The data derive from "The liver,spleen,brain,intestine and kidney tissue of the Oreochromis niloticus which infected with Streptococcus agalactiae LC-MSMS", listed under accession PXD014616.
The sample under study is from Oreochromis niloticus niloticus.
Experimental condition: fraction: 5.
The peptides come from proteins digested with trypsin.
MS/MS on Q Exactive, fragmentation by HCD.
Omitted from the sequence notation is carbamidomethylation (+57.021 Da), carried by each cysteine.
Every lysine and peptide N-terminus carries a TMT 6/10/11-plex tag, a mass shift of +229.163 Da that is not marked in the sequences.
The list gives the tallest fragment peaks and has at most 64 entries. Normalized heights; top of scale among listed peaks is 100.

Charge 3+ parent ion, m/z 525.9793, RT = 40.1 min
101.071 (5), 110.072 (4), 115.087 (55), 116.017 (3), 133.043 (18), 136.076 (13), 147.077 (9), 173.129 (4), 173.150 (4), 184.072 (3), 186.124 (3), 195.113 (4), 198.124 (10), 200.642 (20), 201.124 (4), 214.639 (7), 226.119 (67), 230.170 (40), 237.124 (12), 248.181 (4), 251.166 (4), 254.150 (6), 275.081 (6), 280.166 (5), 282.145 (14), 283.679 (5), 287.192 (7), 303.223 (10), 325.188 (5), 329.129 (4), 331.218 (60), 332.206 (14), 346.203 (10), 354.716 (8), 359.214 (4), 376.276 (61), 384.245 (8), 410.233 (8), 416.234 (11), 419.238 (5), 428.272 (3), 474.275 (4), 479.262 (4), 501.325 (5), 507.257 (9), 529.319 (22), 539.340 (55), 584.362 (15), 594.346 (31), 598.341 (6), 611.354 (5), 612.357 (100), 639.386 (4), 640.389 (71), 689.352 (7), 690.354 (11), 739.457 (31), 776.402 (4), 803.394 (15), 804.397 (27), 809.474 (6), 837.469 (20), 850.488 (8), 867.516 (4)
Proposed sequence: TPPSPQVTYK
Est. probability: 99%
PTMs: only the fixed ones
Monoisotopic mass: 1574.9074 Da
Explained intensity: 65%
Precursor neutral mass: 1574.916 Da
Stretches of unproven order: P3-S4
Interpreted peaks:
- 101.071: imm(Q)
- 136.076: imm(Y)
- 173.129: int(VT-CO)
- 195.113: int(PP)
- 198.124: int(PQ-CO)
- 201.124: int(VT)
- 226.119: int(PQ)
- 230.170: intact tag
- 282.145: int(PPS)
- 303.223: a1+
- 325.188: int(PQV)
- 331.218: b1+
- 376.276: y1+
- 428.272: b2+
- 474.275: y6-NH3++
- 507.257: int(PPSPQ)
- 539.340: y2+
- 584.362: a4+
- 594.346: b4-H2O+
- 612.357: b4+
- 640.389: y3+
- 739.457: y4+
- 809.474: a6+
- 837.469: b6+
- 850.488: y5-NH3+
- 867.516: y5+